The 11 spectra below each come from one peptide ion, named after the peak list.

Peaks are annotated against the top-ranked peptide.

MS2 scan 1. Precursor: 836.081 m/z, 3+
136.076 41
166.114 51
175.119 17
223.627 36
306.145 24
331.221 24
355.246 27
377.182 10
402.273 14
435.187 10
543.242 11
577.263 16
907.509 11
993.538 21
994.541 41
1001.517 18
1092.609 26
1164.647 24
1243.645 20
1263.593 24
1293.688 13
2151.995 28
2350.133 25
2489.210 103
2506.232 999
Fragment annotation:
175.119  y1 +R
331.221  y2 +R
166.114  y2^2+
223.627  y3^2+ +D
1263.593  y10
2151.995  y18
2350.133  y20 +VV
355.246  b3 +RVV
1001.517  b9
1243.645  b11 +LE
2506.232  prec
136.076  Imm-Y
Suggested sequence: RVVPGTNYNLEIQC(+57.02)GMIDDRR
Assignment confidence: strong, 90%

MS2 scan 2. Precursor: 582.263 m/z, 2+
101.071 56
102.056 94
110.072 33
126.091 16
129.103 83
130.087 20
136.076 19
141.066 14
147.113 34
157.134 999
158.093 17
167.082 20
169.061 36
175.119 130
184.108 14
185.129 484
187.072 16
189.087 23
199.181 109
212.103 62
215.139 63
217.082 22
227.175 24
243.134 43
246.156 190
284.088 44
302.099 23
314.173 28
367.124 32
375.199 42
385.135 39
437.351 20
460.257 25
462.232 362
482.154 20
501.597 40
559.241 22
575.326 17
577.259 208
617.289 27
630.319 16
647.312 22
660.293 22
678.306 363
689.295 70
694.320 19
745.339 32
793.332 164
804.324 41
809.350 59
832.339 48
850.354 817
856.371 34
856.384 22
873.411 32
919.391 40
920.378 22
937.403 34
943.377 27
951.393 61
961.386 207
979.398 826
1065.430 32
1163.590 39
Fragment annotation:
175.119  y1 +R
246.156  y2 +A
375.199  y3 +E
462.232  y4 +S
577.259  y5 +D
678.306  y6 +T
793.332  y7 +D
850.354  y8 +G
979.398  y9 +E
185.129  b2 +AL
314.173  b3 +E
158.093  y1-NH3
660.293  y6-H2O
832.339  y8-H2O
961.386  y9-H2O
157.134  a2
169.061  int(EG-H2O)
187.072  int(EG)
189.087  int(DT-CO)
215.139  int(LE-CO)
217.082  int(DT)
243.134  int(LE)
284.088  int(EGD-H2O)
302.099  int(EGD)
102.056  Imm-E
Suggested sequence: ALEGDTDSEAR
Assignment confidence: very strong, 99%

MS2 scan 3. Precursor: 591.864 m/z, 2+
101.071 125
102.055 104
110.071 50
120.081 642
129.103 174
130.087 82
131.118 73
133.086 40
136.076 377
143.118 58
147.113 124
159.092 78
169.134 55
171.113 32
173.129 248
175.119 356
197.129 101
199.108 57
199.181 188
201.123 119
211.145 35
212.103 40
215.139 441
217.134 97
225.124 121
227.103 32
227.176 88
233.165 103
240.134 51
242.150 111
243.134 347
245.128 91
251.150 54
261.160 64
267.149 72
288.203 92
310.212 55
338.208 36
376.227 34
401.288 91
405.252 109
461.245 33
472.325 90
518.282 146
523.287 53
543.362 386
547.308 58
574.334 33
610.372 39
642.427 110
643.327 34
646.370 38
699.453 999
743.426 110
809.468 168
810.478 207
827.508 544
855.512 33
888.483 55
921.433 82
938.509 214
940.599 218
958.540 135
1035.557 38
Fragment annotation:
175.119  y1 +R
288.203  y2 +L
401.288  y3 +L
472.325  y4 +A
543.362  y5 +A
642.427  y6 +V
699.453  y7 +G
827.508  y8 +Q
940.599  y9 +L
243.134  b2 +EL
810.478  y8-NH3
225.124  b2-H2O
338.208  b3-H2O
523.287  b5-H2O
102.055  a1
215.139  a2
143.118  int(VA-CO)
171.113  int(VA)
199.181  int(LL-CO)
227.176  int(LL)
242.150  int(LQ)
101.071  Imm-Q
Suggested sequence: ELLQGVAALLR
Assignment confidence: very strong, 99%

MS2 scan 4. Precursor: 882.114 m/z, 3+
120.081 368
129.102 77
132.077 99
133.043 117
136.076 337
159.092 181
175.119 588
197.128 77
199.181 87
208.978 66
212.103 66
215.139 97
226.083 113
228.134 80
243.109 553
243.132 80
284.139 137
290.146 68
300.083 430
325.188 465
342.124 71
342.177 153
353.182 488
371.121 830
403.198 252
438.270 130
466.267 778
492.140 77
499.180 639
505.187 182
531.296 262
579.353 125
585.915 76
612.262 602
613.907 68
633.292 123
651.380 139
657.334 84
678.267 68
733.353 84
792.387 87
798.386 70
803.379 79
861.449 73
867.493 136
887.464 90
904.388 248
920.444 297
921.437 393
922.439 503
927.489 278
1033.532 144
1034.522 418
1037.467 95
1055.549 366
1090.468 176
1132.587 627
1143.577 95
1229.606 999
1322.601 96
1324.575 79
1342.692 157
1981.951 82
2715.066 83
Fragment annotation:
175.119  y1 +R
651.380  y5
927.489  y7 +FE
1055.549  y9 +GA
1229.606  y11 +SS
1342.692  y12 +L
243.109  b2 +NQ
342.177  b3 +V
1090.468  b10
1143.577  y21-NH3^2+
226.083  b2-NH3
120.081  Imm-F
133.043  Imm-C(cam)
136.076  Imm-Y
Suggested sequence: NQVTGTC(+57.02)TIDVLLSSGAFEYTLVR
Assignment confidence: strong, 90%

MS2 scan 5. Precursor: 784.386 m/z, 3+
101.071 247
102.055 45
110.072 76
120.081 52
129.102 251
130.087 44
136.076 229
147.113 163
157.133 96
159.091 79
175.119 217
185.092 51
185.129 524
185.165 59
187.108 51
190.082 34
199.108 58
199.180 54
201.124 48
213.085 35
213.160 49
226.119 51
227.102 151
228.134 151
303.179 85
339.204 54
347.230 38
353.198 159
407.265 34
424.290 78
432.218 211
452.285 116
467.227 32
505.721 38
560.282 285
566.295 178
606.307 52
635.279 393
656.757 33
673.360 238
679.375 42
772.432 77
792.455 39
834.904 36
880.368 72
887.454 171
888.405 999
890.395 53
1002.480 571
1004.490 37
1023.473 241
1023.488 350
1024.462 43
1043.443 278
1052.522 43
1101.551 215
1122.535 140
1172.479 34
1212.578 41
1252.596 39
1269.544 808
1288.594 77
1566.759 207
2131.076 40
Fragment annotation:
175.119  y1 +R
303.179  y2 +Q
432.218  y3 +E
560.282  y4 +Q
673.360  y5 +L
772.432  y6 +V
887.454  y7 +D
1002.480  y8 +D
1101.551  y9 +V
467.227  b4
566.295  b5 +V
679.375  b6 +I
1023.473  b9 +NDD
1122.535  b10 +V
1212.578  y10-NH3
606.307  y10-H2O^2+
201.124  a2
101.071  Imm-Q
102.055  Imm-E
110.072  Imm-H
Suggested sequence: VETHVINDDVQVDDVLQEQR
Assignment confidence: very strong, 99%

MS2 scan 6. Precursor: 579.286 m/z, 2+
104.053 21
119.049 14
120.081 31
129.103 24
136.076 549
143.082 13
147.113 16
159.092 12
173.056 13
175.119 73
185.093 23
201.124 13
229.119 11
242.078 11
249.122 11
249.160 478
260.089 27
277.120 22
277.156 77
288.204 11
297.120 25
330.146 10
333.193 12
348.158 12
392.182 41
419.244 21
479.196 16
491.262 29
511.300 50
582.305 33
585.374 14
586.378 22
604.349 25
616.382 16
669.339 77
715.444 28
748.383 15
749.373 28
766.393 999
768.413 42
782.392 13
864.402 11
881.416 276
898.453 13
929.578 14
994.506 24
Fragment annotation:
175.119  y1 +R
288.204  y2 +I
419.244  y3 +M
582.305  y4 +Y
669.339  y5 +S
766.393  y6 +P
881.416  y7 +D
994.506  y8 +I
277.156  b2 +YI
392.182  b3 +D
748.383  y6-H2O
749.373  y6-NH3
249.160  a2
185.093  int(PS)
201.124  int(ID-CO)
229.119  int(ID)
330.146  int(PSY-H2O)
348.158  int(PSY)
479.196  int(PSYM)
104.053  Imm-M
136.076  Imm-Y
Suggested sequence: YIDPSYMIR
Assignment confidence: very strong, 99%

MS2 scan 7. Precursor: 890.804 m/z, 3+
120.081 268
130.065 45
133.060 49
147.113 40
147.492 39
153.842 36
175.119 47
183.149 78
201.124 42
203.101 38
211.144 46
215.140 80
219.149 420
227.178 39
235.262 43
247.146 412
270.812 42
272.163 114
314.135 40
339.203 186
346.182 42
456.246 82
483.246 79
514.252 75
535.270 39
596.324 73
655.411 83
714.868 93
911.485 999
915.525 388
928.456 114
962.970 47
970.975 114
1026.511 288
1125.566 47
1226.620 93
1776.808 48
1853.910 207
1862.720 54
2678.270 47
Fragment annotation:
175.119  y1 +R
346.182  y3 +NG
483.246  y4 +H
596.324  y5 +L
911.485  y8 +PFA
456.246  y8^2+
1026.511  y9 +D
1125.566  y10 +V
1226.620  y11 +T
1853.910  y17
970.975  y18^2+ +S
247.146  b2 +VF
219.149  a2
201.124  int(SL)
215.140  int(LT)
314.135  int(SPE)
120.081  Imm-F
Suggested sequence: VFLTGLVSPESLNSTVDPFALHNGR
Assignment confidence: strong, 90%

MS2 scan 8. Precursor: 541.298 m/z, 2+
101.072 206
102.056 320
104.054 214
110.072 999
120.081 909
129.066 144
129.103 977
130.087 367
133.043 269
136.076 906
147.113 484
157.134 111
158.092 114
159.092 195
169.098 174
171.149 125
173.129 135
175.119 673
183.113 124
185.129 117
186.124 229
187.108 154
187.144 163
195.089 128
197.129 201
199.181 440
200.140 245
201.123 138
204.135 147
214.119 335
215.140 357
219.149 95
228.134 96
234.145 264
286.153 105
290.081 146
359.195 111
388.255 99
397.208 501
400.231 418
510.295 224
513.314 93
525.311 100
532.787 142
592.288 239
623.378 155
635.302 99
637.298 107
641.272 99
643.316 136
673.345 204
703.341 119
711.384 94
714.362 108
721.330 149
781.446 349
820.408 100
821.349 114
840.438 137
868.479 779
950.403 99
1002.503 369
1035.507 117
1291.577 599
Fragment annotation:
147.113  y1 +K
234.145  y2 +S
397.208  y3 +Y
510.295  y4 +L
623.378  y5 +L
781.446  y7 +SA
868.479  y8 +S
214.119  b3 +GGV
129.103  y1-H2O
130.087  y1-NH3
186.124  a3
532.787  prec-NH3^2+
359.195  int(SSAL)
136.076  Imm-Y
Suggested sequence: GGVSSALLYSK
Assignment confidence: very strong, 99%

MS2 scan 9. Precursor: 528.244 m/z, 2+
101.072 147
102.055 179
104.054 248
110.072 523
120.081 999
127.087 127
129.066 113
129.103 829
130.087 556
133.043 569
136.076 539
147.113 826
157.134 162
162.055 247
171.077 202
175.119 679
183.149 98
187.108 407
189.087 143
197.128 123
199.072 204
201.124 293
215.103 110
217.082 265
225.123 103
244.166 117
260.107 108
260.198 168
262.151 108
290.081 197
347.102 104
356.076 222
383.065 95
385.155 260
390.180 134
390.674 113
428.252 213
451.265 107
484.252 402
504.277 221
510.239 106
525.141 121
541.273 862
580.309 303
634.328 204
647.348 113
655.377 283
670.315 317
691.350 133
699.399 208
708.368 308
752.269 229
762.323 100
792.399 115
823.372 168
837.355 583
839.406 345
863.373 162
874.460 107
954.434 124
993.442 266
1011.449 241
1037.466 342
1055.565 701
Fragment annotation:
175.119  y1 +R
451.265  y3 +LY
580.309  y4 +E
708.368  y5 +Q
839.406  y6 +M
954.434  y7 +D
217.082  b2 +TD
199.072  b2-H2O
189.087  a2
101.072  Imm-Q
102.055  Imm-E
104.054  Imm-M
136.076  Imm-Y
Suggested sequence: TDMQELYR
Assignment confidence: very strong, 99%

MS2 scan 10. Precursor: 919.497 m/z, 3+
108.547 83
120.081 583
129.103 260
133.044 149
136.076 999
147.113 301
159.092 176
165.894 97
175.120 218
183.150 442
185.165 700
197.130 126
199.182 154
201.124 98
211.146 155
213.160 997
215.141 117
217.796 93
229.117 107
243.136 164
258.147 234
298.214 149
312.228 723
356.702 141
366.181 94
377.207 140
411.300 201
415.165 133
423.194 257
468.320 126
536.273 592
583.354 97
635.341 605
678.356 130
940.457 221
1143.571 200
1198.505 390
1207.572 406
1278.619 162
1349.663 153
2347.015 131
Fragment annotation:
147.113  y1 +K
423.194  y3 +M(+15.99)E
536.273  y4 +L
635.341  y5 +V
1207.572  y11
1278.619  y12 +A
1349.663  y13 +A
213.160  b2 +VI
312.228  b3 +V
411.300  b4 +V
468.320  b5 +G
129.103  y1-H2O
258.147  y2-H2O
185.165  a2
201.124  int(LS)
215.141  int(IE-CO)
243.136  int(IE)
133.044  Imm-C(cam)
Suggested sequence: VIVVGGGLAGLSAAIEAAGC(+57.02)GAQVVLM(+15.99)EK
Assignment confidence: strong, 90%

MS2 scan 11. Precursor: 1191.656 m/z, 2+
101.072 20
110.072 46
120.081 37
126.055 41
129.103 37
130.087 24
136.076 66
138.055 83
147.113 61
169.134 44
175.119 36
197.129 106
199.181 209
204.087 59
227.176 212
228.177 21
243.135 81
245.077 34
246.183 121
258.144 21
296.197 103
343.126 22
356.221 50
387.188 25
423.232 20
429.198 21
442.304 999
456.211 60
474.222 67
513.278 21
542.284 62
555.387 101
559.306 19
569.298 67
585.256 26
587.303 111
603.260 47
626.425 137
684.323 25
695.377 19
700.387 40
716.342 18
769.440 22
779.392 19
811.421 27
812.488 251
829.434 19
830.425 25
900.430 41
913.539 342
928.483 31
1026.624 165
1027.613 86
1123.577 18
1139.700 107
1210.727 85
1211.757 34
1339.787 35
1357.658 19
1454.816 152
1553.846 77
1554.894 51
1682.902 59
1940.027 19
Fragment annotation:
147.113  y1 +K
246.183  y2 +V
442.304  y4 +PV
555.387  y5 +L
626.425  y6 +A
812.488  y8 +GE
913.539  y9 +T
1026.624  y10 +L
1139.700  y11 +L
1210.727  y12 +A
1339.787  y13 +E
1454.816  y14 +D
1682.902  y16 +EV
227.176  b2 +II
356.221  b3 +E
587.303  b6 +SSG
700.387  b7 +L
829.434  b8 +E
129.103  y1-H2O
130.087  y1-NH3
569.298  b6-H2O
811.421  b8-H2O
199.181  a2
559.306  a6
169.134  int(PV-CO)
197.129  int(PV)
243.135  int(IE)
245.077  int(DE)
258.144  int(SGL)
296.197  int(PVV)
387.188  int(SGLE)
429.198  int(DEAL)
Suggested sequence: IIESSGLEVDEALLTGEALPVVK
Assignment confidence: very strong, 99%

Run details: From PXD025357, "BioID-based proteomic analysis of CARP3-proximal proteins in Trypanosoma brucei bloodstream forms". The sample derives from Trypanosoma brucei. Protein cleavage by trypsin. Acquired on Q Exactive. Note that fragments of known charge are reported as if singly charged.